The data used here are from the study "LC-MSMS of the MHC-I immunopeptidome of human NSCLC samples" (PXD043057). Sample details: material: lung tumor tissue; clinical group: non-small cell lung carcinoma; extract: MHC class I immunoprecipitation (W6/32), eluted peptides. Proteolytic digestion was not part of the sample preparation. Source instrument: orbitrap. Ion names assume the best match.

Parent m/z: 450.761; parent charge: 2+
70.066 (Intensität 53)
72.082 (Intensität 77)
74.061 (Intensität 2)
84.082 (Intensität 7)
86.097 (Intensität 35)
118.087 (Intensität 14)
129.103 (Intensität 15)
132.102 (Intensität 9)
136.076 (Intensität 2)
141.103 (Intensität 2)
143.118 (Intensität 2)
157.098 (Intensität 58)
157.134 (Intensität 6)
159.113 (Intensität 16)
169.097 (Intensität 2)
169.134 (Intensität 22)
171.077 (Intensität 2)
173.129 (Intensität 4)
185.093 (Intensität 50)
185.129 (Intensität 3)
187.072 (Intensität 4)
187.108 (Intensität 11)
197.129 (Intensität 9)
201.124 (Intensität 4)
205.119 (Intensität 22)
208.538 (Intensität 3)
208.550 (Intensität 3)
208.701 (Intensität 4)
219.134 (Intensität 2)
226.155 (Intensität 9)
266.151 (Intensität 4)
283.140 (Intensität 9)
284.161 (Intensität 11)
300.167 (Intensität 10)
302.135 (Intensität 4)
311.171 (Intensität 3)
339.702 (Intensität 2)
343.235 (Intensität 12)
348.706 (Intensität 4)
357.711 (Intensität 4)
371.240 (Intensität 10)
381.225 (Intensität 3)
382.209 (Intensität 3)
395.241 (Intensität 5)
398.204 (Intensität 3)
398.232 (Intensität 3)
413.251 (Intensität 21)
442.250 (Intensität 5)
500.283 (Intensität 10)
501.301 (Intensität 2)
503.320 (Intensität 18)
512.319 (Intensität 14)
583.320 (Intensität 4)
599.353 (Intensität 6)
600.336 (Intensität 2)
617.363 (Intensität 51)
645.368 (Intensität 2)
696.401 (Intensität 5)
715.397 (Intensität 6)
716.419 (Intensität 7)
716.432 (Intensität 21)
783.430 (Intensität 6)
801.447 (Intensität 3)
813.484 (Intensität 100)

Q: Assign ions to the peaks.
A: 118.09 (y1); 205.12 (y2); 503.32 (y5); 617.36 (y6); 716.43 (y7); 813.48 (y8); 185.09 (b2); 284.16 (b3); 398.20 (b4); 583.32 (b6); 696.40 (b7); 348.71 (b7^2); 783.43 (b8); 187.11 (y2-H2O); 599.35 (y6-H2O); 600.34 (y6-NH3); 266.15 (b3-H2O); 339.70 (b7-H2O^2); 157.10 (a2); 442.25 (precursor-NH3^2); 169.13 (internal PV-CO); 173.13 (internal LS-CO); 197.13 (internal PV); 201.12 (internal LS); 300.17 (internal NGK); 311.17 (internal PVN); 413.25 (internal NGKL); 70.07 (immonium P); 72.08 (immonium V); 84.08 (immonium K-NH3); 86.10 (immonium L/I)

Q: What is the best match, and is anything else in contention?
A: SPVNGKLSV (99%)

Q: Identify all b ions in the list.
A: b2, b3, b4, b6, b7 and b8.